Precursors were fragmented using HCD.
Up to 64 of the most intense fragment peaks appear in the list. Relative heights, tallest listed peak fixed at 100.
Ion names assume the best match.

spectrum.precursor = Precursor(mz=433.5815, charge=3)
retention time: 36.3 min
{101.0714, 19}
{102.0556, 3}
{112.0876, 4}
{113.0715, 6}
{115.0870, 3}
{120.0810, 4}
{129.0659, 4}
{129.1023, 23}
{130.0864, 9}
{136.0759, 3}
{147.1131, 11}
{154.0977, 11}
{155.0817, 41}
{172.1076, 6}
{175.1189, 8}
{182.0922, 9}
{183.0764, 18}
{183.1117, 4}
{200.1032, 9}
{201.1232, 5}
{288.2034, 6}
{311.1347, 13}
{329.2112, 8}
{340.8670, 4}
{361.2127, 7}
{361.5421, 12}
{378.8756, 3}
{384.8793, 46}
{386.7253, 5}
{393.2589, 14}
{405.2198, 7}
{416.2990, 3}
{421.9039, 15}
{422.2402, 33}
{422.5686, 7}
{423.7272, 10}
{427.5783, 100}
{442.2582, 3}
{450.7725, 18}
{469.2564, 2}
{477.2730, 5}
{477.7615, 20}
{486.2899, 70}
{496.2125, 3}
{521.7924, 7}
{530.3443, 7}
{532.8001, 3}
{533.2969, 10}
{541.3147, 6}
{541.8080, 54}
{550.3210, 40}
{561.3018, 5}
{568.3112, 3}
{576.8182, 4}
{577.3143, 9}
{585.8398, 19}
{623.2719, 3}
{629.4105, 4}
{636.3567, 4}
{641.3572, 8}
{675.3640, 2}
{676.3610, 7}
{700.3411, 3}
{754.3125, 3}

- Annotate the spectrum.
  147.1131 -> y1 | 416.2990 -> y3 | 530.3443 -> y4 | 629.4105 -> y5 | 393.2589 -> y6++ | 450.7725 -> y7++ | 486.2899 -> y8++ | 550.3210 -> y9++ | 585.8398 -> y10++ | 200.1032 -> b2 | 576.8182 -> b10++ | 129.1023 -> y1-H2O | 130.0864 -> y1-NH3 | 442.2582 -> y7-NH3++ | 541.3147 -> y9-H2O++ | 541.8080 -> y9-NH3++ | 182.0922 -> b2-H2O | 183.0764 -> b2-NH3 | 311.1347 -> b3-NH3 | 496.2125 -> b5-H2O | 101.0714 -> a1 | 172.1076 -> a2 | 427.5783 -> precursor-H2O+++ | 112.0876 -> immonium R-NH3

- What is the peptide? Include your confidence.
  QAQADRVNLRK
Probability correct: 99%

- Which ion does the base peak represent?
  The m/z 427.5783 peak is precursor-H2O+++, meaning the whole peptide after loss of water.

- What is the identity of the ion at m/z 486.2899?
  m/z 486.2899, ion y8++, the last 8 residues (ADRVNLRK), charge 2+.